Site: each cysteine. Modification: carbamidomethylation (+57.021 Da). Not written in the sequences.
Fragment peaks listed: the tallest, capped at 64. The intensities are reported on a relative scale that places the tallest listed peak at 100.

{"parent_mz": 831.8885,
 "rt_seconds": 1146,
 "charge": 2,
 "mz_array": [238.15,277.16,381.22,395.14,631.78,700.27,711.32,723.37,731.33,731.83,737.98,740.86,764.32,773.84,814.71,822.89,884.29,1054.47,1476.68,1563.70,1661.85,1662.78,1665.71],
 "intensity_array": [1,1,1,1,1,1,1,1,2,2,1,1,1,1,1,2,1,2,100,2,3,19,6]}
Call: VSPPDIDIDFCQTR
Conf.: probable
Elemental formula: C71H111N19O25S
Monoisotopic mass: 1661.7719 Da
Precursor error: -5.7 ppm
Cleavages seen: 4 of 13
Species: Akkermansia muciniphila
Fragment matches:
1476.68	y12
1662.78	precursor
1563.70	y13
1054.47	y8
822.89	precursor-H2O 2+
711.32	y5
773.84	y13-NH3 2+

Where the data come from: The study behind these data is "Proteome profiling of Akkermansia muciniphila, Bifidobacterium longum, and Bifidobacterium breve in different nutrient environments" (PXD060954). The sample analysed here came from Akkermansia muciniphila ATCC BAA-835. Experimental condition: strain: ATCC BAA-835; treatment: monoculture; medium: BHI base medium; material: cell pellet; time: 24 h. The digesting enzyme was trypsin. Instrument used: timsTOF Pro.